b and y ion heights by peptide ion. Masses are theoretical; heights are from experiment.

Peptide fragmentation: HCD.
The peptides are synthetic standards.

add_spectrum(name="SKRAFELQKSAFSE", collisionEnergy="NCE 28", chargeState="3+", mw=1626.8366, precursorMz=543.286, mz=[148.060, 235.092, 295.674, 360.195, 382.161, 416.737, 443.272, 480.767, 544.814, 588.330, 590.341, 623.849, 668.325, 697.383, 706.862, 719.383, 740.899, 796.384, 832.468, 909.468, 960.526], intensity=[999, 833, 24, 119, 48, 214, 24, 95, 71, 95, 71, 238, 143, 904, 24, 166, 523, 119, 95, 48, 143], label=["y1", "y2", "b5^2+", "b6^2+", "y3", "b7^2+", "b4", "b8^2+", "b9^2+", "b10^2+", "b5", "b11^2+", "y6", "b12^2+", "y12^2+", "b6", "b13^2+", "y7", "b7", "y8", "b8"])

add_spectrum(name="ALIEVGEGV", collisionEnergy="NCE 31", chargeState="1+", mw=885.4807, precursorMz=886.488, mz=[118.086, 175.108, 185.128, 298.213, 304.150, 361.172, 427.255, 460.240, 526.324, 583.345, 589.283, 702.367, 712.388, 769.409], intensity=[20, 100, 350, 579, 70, 140, 999, 360, 160, 140, 70, 40, 70, 40], label=["y1", "y2", "b2", "b3", "y3", "y4", "b4", "y5", "b5", "b6", "y6", "y7", "b7", "b8"])

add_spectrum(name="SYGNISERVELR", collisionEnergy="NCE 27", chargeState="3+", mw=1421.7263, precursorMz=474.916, mz=[175.119, 251.103, 288.203, 444.749, 501.291, 558.312, 586.823, 668.354], intensity=[10, 40, 60, 50, 40, 70, 999, 70], label=["y1", "b2", "y2", "y7^2+", "y8^2+", "y9^2+", "y10^2+", "y11^2+"])

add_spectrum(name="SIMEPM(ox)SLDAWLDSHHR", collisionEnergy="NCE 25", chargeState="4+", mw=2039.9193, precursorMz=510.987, mz=[175.119, 201.123, 268.638, 312.178, 382.694, 446.218, 449.237, 475.733, 511.252, 527.581, 536.269, 568.765, 614.275, 625.307, 651.296, 668.823, 705.295, 764.380, 790.867, 792.327, 950.459], intensity=[90, 250, 40, 60, 100, 70, 40, 280, 939, 120, 60, 999, 50, 270, 110, 729, 90, 100, 100, 180, 40], label=["y1", "b2", "y4^2+", "y2", "y6^2+", "y11^3+", "y3", "y7^2+", "y8^2+", "y13^3+", "y4", "y9^2+", "y15^3+", "y10^2+", "y5", "y11^2+", "b6", "y6", "y13^2+", "b7", "y7"])

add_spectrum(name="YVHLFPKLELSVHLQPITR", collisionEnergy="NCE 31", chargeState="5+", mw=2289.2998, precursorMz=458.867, mz=[175.119, 243.655, 263.139, 276.167, 379.205, 389.251, 400.198, 432.756, 443.253, 469.277, 482.290, 486.303, 499.795, 513.282, 521.961, 525.806, 544.326, 559.656, 564.316, 582.348, 593.349, 602.342, 614.362, 620.858, 646.870, 660.350, 664.374, 703.412, 713.908, 727.446, 757.403, 767.459, 782.438, 815.986, 838.980, 864.505], intensity=[190, 140, 30, 999, 40, 200, 280, 130, 20, 70, 30, 519, 20, 140, 100, 60, 80, 20, 30, 60, 60, 70, 140, 20, 80, 140, 40, 90, 50, 120, 20, 50, 90, 20, 30, 60], label=["y1", "y4^2+", "b2", "y2", "b6^2+", "y3", "b3", "y7^2+", "b7^2+", "y12^3+", "y8^2+", "y4", "b8^2+", "b4", "b13^3+", "y9^2+", "y14^3+", "b14^3+", "b9^2+", "y10^2+", "y15^3+", "b15^3+", "y5", "b10^2+", "y11^2+", "b5", "b11^2+", "y12^2+", "b12^2+", "y6", "b6", "y13^2+", "b13^2+", "y14^2+", "b14^2+", "y7"])

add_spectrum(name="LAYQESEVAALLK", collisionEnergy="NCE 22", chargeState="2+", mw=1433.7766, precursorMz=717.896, mz=[147.113, 185.128, 260.197, 348.192, 373.281, 444.318, 476.250, 515.355, 544.303, 605.293, 614.424, 625.835, 661.354, 692.325, 743.466, 821.368, 830.498, 920.436, 959.541, 991.473, 1062.510, 1087.599, 1175.594, 1250.663, 1288.678, 1321.700], intensity=[80, 160, 120, 150, 100, 100, 140, 110, 110, 140, 90, 999, 60, 30, 80, 20, 290, 30, 340, 40, 40, 190, 40, 90, 20, 20], label=["y1", "b2", "y2", "b3", "y3", "y4", "b4", "y5", "y10^2+", "b5", "y6", "y11^2+", "y12^2+", "b6", "y7", "b7", "y8", "b8", "y9", "b9", "b10", "y10", "b11", "y11", "b12", "y12"])

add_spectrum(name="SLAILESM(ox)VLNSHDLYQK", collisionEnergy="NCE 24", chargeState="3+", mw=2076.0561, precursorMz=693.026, mz=[147.113, 201.123, 272.160, 275.171, 385.245, 438.235, 498.329, 502.743, 551.319, 559.285, 608.820, 666.346, 682.337, 725.853, 790.375, 803.405, 846.917, 890.437, 903.459, 938.977, 1004.480, 1117.564, 1216.632], intensity=[40, 450, 539, 40, 210, 40, 60, 50, 30, 30, 20, 40, 50, 240, 450, 30, 999, 40, 350, 709, 60, 50, 20], label=["y1", "b2", "b3", "y2", "b4", "y3", "b5", "y8^2+", "y4", "y9^2+", "y10^2+", "y5", "y11^2+", "y12^2+", "y13^2+", "y6", "y14^2+", "y7", "y15^2+", "y16^2+", "y8", "y9", "y10"])

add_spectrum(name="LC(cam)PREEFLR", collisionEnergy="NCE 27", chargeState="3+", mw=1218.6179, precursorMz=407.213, mz=[175.119, 274.122, 435.271, 473.759, 553.774, 693.357], intensity=[30, 40, 10, 999, 310, 20], label=["y1", "b2", "y3", "y7^2+", "y8^2+", "y5"])

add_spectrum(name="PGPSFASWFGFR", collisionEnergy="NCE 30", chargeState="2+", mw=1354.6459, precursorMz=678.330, mz=[155.081, 175.119, 252.134, 322.187, 339.166, 379.209, 486.235, 509.251, 526.277, 557.272, 601.293, 629.804, 644.304, 712.357, 799.389, 870.426, 977.452, 1017.494, 1104.526, 1201.579, 1258.600], intensity=[330, 80, 40, 30, 110, 180, 110, 40, 230, 110, 979, 240, 30, 280, 799, 999, 10, 659, 500, 310, 579], label=["b2", "y1", "b3", "y2", "b4", "y3", "b5", "y8^2+", "y4", "b6", "y10^2+", "y11^2+", "b7", "y5", "y6", "y7", "b9", "y8", "y9", "y10", "y11"])

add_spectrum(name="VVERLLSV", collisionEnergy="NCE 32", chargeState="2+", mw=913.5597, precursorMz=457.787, mz=[118.086, 199.144, 205.118, 242.648, 299.190, 355.732, 484.288, 587.388, 597.372, 710.456, 716.430, 797.488, 815.499], intensity=[180, 110, 300, 20, 10, 10, 120, 80, 170, 260, 999, 180, 490], label=["y1", "b2", "y2", "b4^2+", "b5^2+", "b6^2+", "b4", "y5", "b5", "b6", "y6", "b7", "y7"])

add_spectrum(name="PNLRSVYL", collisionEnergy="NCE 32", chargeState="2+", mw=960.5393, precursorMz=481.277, mz=[132.102, 212.103, 241.148, 284.664, 295.165, 319.187, 325.187, 334.198, 415.730, 481.288, 568.320, 637.367, 667.389, 750.451, 830.452, 864.494], intensity=[370, 180, 10, 130, 350, 10, 80, 250, 80, 490, 260, 160, 999, 340, 490, 839], label=["y1", "b2", "b4^2+", "b5^2+", "y2", "y5^2+", "b3", "b6^2+", "b7^2+", "b4", "b5", "y5", "b6", "y6", "b7", "y7"])

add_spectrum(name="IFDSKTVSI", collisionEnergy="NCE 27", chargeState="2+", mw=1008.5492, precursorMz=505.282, mz=[132.102, 219.134, 261.160, 376.187, 419.250, 439.735, 448.740, 463.219, 547.345, 591.314, 634.377, 692.361, 749.404, 791.430, 878.462, 896.472], intensity=[90, 200, 280, 50, 20, 20, 40, 10, 50, 20, 190, 40, 999, 60, 120, 579], label=["y1", "y2", "b2", "b3", "y4", "b8^2+", "y8^2+", "b4", "y5", "b5", "y6", "b6", "y7", "b7", "b8", "y8"])

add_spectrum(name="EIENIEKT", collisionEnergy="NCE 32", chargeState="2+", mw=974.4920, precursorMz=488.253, mz=[120.066, 243.134, 248.160, 377.203, 486.219, 490.287, 599.304, 604.330, 733.373, 846.457, 856.441], intensity=[400, 317, 999, 588, 212, 306, 35, 494, 729, 82, 24], label=["y1", "b2", "y2", "y3", "b4", "y4", "b5", "y5", "y6", "y7", "b7"])